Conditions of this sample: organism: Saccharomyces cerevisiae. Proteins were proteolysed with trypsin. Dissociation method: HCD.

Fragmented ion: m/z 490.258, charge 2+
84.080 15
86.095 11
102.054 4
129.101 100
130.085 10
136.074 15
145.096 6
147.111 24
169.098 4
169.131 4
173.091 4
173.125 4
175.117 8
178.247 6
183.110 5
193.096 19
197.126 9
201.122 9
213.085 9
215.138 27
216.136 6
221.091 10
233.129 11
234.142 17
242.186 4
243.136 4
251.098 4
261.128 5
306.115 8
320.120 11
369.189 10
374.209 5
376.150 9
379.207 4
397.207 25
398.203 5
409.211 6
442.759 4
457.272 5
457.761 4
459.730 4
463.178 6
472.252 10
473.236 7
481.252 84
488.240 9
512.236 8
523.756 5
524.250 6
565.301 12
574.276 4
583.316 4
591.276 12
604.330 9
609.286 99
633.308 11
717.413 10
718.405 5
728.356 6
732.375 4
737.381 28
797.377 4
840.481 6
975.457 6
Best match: ELKPDYSK
Assignment confidence: 99%
Next best: none
Bonds covered: 6 of 7
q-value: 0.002
Neutral mass: 978.501 Da
Order taken from the database: E1-L2
Fragment matches: {"imm. K-NH3": 84.08, "imm. L/I": 86.10, "a1": 102.05, "y1-H2O": 129.10, "y1-NH3": 130.09, "imm. Y": 136.07, "y1": 147.11, "internal PD": 213.09, "a2": 215.14, "y2-H2O": 216.14, "y2": 234.14, "internal LK": 242.19, "b2": 243.14, "y6 2+": 369.19, "internal PDY": 376.15, "y3": 397.21, "internal PDYS": 463.18, "precursor-H2O 2+": 481.25, "y4": 512.24, "b5-H2O": 565.30, "b5": 583.32, "y5-H2O": 591.28, "y5": 609.29, "b6-H2O": 728.36, "y6": 737.38}